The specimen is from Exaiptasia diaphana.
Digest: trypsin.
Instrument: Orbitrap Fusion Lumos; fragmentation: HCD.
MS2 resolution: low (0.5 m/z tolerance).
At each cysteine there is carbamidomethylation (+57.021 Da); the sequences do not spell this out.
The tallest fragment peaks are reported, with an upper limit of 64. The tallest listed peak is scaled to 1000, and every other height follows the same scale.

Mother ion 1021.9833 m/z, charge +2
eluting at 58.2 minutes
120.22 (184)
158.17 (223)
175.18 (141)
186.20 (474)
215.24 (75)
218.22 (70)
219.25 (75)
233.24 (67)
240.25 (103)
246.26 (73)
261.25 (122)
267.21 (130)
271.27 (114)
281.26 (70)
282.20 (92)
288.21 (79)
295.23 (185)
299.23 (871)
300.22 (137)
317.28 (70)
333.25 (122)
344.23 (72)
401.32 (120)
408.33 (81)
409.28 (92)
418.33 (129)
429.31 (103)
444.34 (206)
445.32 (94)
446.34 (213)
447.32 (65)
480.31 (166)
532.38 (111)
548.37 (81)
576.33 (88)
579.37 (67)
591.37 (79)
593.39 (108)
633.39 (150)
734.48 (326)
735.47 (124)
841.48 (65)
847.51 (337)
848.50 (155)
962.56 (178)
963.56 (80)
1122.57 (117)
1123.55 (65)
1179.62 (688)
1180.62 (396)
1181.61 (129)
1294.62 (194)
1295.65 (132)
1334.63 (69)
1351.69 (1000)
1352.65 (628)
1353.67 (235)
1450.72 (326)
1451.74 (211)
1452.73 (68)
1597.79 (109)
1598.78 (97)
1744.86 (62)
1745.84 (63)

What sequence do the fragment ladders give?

The uncharged mass of the precursor at m/z 1021.9833 (2+) is 2041.952 Da.

In the y series, reading runs from the C-terminus and begins at water plus a proton (19.018):
y1 175.18: +156.16 = R
y2 246.26: +71.08 = A
y3 317.28: +71.02 = A
y4 418.33: +101.05 = T
y5 532.38: +114.05 = N
y6 633.39: +101.01 = T
y7 734.48: +101.09 = T
y8 847.51: +113.03 = L/I
y9 962.56: +115.05 = D
y10 1122.57: +160.01 = C(+57.02)
y11 1179.62: +57.05 = G
y12 1294.62: +115.00 = D
y13 1351.69: +57.07 = G
y14 1450.72: +99.03 = V
y15 1597.79: +147.07 = F
y16 1744.86: +147.07 = F
Difference between MH+ and the last y ion: 298.10 = a gap, not read here

Take a proton (1.007) as the start and read the b series from the N-terminus:
b2 186.20: +185.19 = possibly A + N, or G + K/Q (order not shown)
b3 299.23: +113.03 = L/I
b4 446.34: +147.11 = F
b5 593.39: +147.05 = F

What the steps support is <185.19>LFFVGDGCDLTTNTAAR; they leave the rest open. Read L as L or I.

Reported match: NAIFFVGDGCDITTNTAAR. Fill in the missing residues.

NA weighs 185.080, for the gap of 185.19.
Total: 2041.953 Da calculated, 2041.952 Da from the precursor.

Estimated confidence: 99%
Identified fragments:
* 1351.69 = y13
* 299.23 = b3
* 1179.62 = y11
* 1352.65 = y13 isotope
* 186.20 = b2
* 1180.62 = y11 isotope
* 847.51 = y8
* 734.48 = y7
* 1450.72 = y14
* 158.17 = a2 or y1-17
* 446.34 = b4
* 1451.74 = y14 isotope
* 1294.62 = y12
* 120.22 = imm F
* 962.56 = y9
* 848.50 = y8 isotope
* 633.39 = y6
* 175.18 = y1
* 1295.65 = y12 isotope
* 418.33 = y4
* 735.47 = y7 isotope
* 401.32 = y4-17
* 1122.57 = y10
* 271.27 = a3
* 532.38 = y5
* 1597.79 = y15
* 593.39 = b5
* 429.31 = b4-17
* 1598.78 = y15 isotope
* 282.20 = b3-17
* 576.33 = b5-17
* 963.56 = y9 isotope
* 246.26 = y2
* 317.28 = y3
* 281.26 = b3-18
* 1334.63 = y13-17
* 447.32 = b4 isotope
* 1123.55 = y10 isotope
* 1745.84 = y16 isotope
* 1744.86 = y16